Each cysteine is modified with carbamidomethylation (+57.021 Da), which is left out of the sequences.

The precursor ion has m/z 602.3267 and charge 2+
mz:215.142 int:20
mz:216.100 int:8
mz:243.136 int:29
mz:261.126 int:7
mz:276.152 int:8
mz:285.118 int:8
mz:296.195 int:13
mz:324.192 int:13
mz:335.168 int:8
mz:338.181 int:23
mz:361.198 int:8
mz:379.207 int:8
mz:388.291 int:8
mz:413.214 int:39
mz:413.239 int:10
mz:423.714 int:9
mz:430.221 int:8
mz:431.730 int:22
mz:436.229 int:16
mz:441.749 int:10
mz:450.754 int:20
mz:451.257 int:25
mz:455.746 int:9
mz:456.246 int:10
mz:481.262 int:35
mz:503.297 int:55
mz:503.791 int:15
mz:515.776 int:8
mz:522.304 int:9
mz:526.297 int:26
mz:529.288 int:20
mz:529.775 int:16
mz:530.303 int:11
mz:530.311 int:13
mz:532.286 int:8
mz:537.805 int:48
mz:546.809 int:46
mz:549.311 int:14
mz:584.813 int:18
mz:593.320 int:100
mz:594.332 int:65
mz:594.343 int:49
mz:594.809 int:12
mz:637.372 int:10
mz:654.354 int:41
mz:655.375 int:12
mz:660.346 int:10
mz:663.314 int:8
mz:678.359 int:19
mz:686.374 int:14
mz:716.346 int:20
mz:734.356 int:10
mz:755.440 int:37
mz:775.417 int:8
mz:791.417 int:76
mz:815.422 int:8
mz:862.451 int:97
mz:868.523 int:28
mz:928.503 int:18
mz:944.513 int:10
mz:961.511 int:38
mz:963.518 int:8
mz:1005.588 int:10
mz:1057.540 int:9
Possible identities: {"ELVAHQLHEK": "confident, 99%"}
Chemical formula: C53H86N16O16; Calculated mass: 1202.6408 Da; Intensity explained: 52%; Backbone bonds with an ion: 9 of 9; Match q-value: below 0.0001; Precursor neutral mass: 1202.639 Da; Order not shown by the fragments: none
Matched peaks: 276.15 [y2] | 413.21 [y3] | 526.30 [y4] | 654.35 [y5] | 791.42 [y6] | 862.45 [y7] | 431.73 [y7++] | 961.51 [y8] | 481.26 [y8++] | 537.81 [y9++] | 243.14 [b2] | 413.24 [b4] | 678.36 [b6] | 928.50 [b8] | 1057.54 [b9] | 529.29 [y9-NH3++] | 324.19 [b3-H2O] | 532.29 [b5-H2O] | 660.35 [b6-H2O] | 455.75 [b8-H2O++] | 456.25 [b8-NH3++] | 215.14 [a2] | 593.32 [prec-H2O++] | 379.21 [int. HQL] | 436.23 [int. VAHQ]

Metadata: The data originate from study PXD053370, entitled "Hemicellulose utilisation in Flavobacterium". The specimen is from Flavobacterium sp. F52. Experimental condition: strain: DSM2064 (UW101); material: whole cells; medium: minimal A medium with glucose. Proteolytic enzyme: trypsin. Acquired on Orbitrap Fusion.